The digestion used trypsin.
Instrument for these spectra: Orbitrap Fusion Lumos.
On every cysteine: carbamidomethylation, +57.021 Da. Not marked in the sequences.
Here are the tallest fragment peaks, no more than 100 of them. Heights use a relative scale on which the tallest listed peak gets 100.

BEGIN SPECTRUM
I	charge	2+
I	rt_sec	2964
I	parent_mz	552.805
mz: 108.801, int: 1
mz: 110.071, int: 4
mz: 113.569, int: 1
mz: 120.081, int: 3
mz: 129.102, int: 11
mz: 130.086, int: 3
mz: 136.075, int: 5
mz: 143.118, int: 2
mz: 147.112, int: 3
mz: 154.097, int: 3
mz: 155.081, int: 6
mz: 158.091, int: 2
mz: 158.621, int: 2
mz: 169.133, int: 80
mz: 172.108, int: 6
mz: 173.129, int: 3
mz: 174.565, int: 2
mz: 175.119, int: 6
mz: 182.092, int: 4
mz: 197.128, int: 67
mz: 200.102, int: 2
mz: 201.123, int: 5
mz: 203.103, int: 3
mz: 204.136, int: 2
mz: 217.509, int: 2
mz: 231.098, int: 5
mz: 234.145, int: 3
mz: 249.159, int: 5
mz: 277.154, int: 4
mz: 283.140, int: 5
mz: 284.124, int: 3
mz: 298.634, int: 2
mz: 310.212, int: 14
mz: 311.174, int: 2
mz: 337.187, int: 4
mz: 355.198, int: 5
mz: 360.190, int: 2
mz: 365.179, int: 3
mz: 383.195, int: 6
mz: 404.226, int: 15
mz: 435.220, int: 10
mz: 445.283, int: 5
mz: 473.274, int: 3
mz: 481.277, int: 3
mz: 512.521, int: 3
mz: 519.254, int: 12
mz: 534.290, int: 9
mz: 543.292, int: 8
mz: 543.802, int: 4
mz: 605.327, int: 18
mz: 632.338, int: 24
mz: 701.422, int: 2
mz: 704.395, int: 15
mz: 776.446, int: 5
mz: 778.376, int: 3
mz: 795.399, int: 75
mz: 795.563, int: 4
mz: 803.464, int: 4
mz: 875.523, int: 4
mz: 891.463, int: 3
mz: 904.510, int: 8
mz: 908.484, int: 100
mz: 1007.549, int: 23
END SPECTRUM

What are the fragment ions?
136.075 [Y immonium], 158.091 [y1-NH3], 169.133 [a2], 175.119 [y1], 197.128 [b2], 249.159 [internal IY-CO], 277.154 [internal IY], 310.212 [b3], 404.226 [y3], 445.283 [a4], 473.274 [b4], 519.254 [y4], 543.802 [parent-H2O++], 632.338 [y5], 778.376 [y6-NH3], 795.399 [y6], 891.463 [y7-NH3], 908.484 [y7], 1007.549 [y8]

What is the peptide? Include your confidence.
PVIYIDQTR, 99%

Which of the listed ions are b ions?
b2, b3 and b4.

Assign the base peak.
m/z 908.484 corresponds to y7, i.e. the last 7 residues (IYIDQTR), charge 1+.

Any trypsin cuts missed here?
No.